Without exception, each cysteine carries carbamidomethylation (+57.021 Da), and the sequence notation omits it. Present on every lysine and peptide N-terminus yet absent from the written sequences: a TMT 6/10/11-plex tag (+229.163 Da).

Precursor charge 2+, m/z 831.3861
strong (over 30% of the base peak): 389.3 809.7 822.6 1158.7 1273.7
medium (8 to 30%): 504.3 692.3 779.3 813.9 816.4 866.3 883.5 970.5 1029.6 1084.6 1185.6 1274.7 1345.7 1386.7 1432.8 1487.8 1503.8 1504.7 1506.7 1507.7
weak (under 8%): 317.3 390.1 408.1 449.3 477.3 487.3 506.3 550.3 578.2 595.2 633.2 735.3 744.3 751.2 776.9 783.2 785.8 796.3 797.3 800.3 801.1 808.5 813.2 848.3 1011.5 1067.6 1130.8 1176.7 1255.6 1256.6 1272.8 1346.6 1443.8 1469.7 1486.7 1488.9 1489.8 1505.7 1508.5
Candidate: SCTNSSYEDLTR (99%)
Mods: only the fixed ones
Chemical formula: C64[13C]4H109N18[15N]O27S
Theoretical neutral mass: 1660.7566 Da
Precursor error: +0.7 ppm
Cleavage: one end was not made by the enzyme
Order not fixed by the main ion series: none
Interpreted peaks:
| m/z | ion |
|---|---|
| 822.6 | parent-H2O++ |
| 1273.7 | b9 |
| 389.3 | y3 |
| 1158.7 | b8 |
| 504.3 | y4 |
| 866.3 | b6 |
| 692.3 | b4 |
| 1386.7 | b10 |
| 779.3 | b5 |
| 1345.7 | y11 |
| 1185.6 | y10 |
| 1487.8 | b11 |
| 1084.6 | y9 |
| 1029.6 | b7 |
| 970.5 | y8 |
| 883.5 | y7 |
| 1274.7 | b9 M+1 |
| 477.3 | b2 |
| 578.2 | b3 |
| 1256.6 | b9-NH3 |
| 1255.6 | b9-H2O |
| 317.3 | b1 |
| 1488.9 | b11 M+1 |
| 487.3 | y4-NH3 |
| 1469.7 | b11-H2O |
| 550.3 | a3 |
| 1011.5 | b7-H2O |
| 390.1 | y3 M+1 |
| 449.3 | a2 |
| 1067.6 | y9-NH3 |
| 633.2 | y5 |
| 1346.6 | y11 M+1 |

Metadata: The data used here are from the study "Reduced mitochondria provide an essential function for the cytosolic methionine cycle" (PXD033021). Taxonomy: Paratrimastix pyriformis. Recorded for this sample: material: cells; tmt channels: differential centrifugation subcellular fractions (LOPIT). Digestion of the proteins employed trypsin. Peptides were fragmented with CID and the spectra were recorded on Orbitrap Fusion. Fragments were measured at unit resolution, so match them within 0.5 m/z.